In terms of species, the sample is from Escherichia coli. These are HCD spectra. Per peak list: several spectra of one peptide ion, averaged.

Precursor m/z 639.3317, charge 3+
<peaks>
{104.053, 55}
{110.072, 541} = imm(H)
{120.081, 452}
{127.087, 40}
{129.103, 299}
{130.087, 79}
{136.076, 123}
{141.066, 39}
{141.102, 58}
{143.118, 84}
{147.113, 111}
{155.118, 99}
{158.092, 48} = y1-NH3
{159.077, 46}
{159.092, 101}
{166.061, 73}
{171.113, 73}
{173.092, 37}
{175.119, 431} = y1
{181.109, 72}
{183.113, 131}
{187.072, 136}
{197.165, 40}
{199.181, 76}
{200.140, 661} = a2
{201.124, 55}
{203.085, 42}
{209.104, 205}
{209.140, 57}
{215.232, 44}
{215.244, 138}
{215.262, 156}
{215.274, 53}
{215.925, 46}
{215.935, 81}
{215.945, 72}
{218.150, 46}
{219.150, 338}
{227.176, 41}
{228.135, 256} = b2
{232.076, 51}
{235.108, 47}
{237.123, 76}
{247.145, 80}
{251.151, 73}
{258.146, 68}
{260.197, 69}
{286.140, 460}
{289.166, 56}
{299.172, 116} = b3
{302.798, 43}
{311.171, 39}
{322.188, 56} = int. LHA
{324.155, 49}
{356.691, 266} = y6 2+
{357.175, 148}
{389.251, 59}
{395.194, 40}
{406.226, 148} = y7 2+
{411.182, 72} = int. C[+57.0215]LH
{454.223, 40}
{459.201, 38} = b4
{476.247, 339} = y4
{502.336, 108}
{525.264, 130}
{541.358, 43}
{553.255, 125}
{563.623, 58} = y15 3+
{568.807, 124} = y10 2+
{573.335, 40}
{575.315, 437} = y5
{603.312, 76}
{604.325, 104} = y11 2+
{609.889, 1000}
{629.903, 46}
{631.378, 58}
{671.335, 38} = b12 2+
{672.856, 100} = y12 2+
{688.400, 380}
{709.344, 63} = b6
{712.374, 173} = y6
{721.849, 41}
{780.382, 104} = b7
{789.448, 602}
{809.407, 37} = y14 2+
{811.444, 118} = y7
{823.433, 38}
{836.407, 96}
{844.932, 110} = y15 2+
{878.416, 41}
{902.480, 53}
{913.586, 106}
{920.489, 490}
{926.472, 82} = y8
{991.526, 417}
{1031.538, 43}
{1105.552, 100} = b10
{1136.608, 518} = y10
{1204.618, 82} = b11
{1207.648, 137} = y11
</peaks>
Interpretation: NIAC[+57.0215]LHAPLDVHVSVDR 99%
Molecular formula: C82H134N26O25S
Backbone bonds with an ion: 12 of 16